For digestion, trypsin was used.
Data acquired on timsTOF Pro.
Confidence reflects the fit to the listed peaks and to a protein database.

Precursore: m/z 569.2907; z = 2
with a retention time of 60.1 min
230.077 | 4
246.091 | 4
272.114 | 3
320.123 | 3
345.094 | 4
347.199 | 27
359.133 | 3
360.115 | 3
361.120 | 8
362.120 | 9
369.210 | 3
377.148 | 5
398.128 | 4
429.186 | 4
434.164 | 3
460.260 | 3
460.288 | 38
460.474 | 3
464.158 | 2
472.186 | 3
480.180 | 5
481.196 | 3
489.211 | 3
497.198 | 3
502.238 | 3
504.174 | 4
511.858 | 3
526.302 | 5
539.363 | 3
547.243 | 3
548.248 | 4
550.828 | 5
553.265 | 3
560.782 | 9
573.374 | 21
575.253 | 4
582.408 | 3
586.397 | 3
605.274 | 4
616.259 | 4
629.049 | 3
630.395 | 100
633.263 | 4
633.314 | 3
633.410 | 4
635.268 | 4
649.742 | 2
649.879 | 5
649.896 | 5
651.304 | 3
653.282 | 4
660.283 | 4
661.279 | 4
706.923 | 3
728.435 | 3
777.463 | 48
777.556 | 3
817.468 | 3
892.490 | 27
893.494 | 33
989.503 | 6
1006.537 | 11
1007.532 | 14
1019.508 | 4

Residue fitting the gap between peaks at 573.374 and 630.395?
The residue mass of glycine (G) is 57.021, which matches the gap of 57.021.

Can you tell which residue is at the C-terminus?
R, arginine.

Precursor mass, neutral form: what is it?
1136.567 Da, obtained as 2 × (m/z − 1.00728).

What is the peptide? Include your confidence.
MNDFGLITAR (confidence 99%)

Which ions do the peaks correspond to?
internal ND (230.077), b2 (246.091), internal DFG (320.123), b3 (361.120), internal NDF (377.148), y4 (460.288), precursor-17^2 (560.782), y5 (573.374), y6 (630.395), b6-18 (660.283), y7 (777.463), y8 (892.490), y9-17 (989.503), y9 (1006.537), y9 13C (1007.532)

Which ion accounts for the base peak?
That peak, m/z 630.395, is y6: the last 6 residues (GLITAR), charge 1+.

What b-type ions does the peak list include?
b2 and b3.